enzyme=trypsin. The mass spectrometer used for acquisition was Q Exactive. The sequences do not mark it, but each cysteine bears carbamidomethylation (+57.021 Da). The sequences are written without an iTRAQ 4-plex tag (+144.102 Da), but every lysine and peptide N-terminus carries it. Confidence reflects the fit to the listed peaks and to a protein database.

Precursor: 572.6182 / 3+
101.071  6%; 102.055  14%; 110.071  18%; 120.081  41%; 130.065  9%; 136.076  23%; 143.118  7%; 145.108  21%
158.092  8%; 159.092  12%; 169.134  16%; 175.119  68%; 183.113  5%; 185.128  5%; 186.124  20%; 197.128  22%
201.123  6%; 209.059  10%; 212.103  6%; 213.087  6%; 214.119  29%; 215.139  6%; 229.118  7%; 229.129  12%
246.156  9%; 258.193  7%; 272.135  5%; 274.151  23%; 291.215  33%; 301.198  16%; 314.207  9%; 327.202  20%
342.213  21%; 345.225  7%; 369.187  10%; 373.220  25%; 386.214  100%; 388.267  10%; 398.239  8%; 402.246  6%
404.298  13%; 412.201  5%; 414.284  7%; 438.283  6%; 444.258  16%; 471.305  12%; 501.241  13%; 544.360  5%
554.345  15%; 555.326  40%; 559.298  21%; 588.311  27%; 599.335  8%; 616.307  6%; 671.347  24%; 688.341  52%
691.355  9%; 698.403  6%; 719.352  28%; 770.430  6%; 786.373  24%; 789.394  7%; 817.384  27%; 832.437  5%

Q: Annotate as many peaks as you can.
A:
| m/z | ion |
|---|---|
| 175.119 | y1+ +R |
| 386.214 | y3+ +PN |
| 501.241 | y4+ +D |
| 671.347 | y6+ +GL |
| 786.373 | y7+ +D |
| 274.151 | b1+ +E |
| 373.220 | b2+ +V |
| 559.298 | b3+ +W |
| 688.341 | b4+ +E |
| 817.384 | b5+ +E |
| 158.092 | y1-NH3+ |
| 272.135 | y2-NH3+ |
| 369.187 | y3-NH3+ |
| 246.156 | a1+ |
| 345.225 | a2+ |
| 789.394 | a5+ |
| 201.123 | internal LD-CO |
| 212.103 | internal PN |
| 213.087 | internal DP |
| 229.118 | internal LD |
| 102.055 | imm. E |
| 159.092 | imm. W |
| 145.108 | tag ion |

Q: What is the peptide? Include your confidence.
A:
- EVWEELDGLDPNR: confident, 99%

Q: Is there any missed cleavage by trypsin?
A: No missed cleavages.

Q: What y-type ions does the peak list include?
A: y1, y3, y4, y6 and y7.

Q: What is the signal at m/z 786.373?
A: m/z 786.373 is identified as y7+, representing the last 7 residues (DGLDPNR), charge 1+.